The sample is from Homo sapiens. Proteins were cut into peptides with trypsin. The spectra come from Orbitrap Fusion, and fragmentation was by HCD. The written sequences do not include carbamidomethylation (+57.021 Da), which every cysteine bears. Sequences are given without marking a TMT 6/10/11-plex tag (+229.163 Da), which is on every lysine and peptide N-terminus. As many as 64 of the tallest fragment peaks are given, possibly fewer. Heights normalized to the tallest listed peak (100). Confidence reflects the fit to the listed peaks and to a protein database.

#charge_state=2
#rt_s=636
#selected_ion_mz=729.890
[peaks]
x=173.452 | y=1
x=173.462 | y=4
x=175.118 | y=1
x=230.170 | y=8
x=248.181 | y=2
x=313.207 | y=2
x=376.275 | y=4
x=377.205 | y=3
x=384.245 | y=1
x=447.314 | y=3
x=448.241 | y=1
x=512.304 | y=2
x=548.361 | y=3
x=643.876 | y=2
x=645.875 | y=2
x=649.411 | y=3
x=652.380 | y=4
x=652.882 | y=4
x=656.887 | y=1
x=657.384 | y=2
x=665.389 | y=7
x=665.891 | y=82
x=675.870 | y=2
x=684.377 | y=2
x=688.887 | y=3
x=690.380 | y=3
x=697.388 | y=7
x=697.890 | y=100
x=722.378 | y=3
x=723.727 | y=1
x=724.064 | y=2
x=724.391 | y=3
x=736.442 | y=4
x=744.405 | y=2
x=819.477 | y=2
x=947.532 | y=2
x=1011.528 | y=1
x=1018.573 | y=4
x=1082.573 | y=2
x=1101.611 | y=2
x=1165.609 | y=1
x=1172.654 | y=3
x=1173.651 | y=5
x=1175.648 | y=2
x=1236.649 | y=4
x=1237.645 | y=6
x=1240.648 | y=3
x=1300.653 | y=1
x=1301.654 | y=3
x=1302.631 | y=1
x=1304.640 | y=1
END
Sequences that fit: {"M(+15.99)AGAM(+15.99)STTAK": "strong, 90%"}
Modified residues: oxidation on M1 and oxidation on M5
Molecular formula: C54[13C]8H109N13[15N]2O20S2
Explained intensity: 45%
Bond coverage: 7 of 9
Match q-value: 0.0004
Protein's organism: Homo sapiens
Labelled peaks: 230.17: tag ion; 376.28: y1; 377.21: b1; 384.25: b2-CH4SO; 447.31: y2; 448.24: b2; 512.30: b4-CH4SO; 548.36: y3; 649.41: y4; 697.89: prec-CH4SO^2; 736.44: y5; 819.48: y6-CH4SO; 947.53: y8-CH4SO; 1011.53: y8; 1018.57: y9-CH4SO; 1082.57: y9